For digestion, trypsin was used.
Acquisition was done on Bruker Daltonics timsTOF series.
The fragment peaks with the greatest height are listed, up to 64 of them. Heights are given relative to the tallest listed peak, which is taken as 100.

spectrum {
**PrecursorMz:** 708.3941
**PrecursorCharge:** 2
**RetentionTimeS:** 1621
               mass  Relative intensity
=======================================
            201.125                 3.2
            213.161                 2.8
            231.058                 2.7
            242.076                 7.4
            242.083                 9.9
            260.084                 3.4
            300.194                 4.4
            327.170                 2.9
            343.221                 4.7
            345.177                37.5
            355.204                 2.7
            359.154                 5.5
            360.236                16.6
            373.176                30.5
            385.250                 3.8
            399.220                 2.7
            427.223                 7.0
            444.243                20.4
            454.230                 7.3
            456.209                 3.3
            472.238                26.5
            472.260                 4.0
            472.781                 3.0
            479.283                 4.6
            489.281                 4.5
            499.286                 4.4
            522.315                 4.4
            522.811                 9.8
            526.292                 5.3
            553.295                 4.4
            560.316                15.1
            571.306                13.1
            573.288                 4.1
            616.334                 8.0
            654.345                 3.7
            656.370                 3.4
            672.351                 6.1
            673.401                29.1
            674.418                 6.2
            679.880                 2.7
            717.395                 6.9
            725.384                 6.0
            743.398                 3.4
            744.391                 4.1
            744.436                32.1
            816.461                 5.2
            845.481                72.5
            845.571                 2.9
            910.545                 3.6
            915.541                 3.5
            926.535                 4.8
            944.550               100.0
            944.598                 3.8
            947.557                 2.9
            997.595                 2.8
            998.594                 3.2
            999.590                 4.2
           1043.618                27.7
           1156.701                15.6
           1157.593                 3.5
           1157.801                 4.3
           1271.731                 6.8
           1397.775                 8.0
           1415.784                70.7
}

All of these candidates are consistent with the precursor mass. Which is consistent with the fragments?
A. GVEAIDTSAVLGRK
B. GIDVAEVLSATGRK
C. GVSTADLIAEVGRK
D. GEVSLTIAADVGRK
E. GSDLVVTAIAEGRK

GSDLVVTAIAEGRK (E).

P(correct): 99%
Peak assignments: int VT (201.13) | int LV (213.16) | b3-H2O (242.08) | b3 (260.08) | int VVT (300.19) | a4 (345.18) | y3 (360.24) | b4 (373.18) | a5 (444.24) | b5-H2O (454.23) | b5 (472.24) | y4-NH3 (472.26) | y9 2+ (472.78) | y4 (489.28) | y10 2+ (522.32) | b6-H2O (553.30) | y5 (560.32) | b6 (571.31) | b7-H2O (654.35) | y6-NH3 (656.37) | b7 (672.35) | y6 (673.40) | y13 2+ (679.88) | b8-H2O (725.38) | b8 (743.40) | y7 (744.44) | y8 (845.48) | y9-H2O (926.54) | y9 (944.55) | y10 (1043.62) | y11 (1156.70) | y12 (1271.73) | p (1415.78)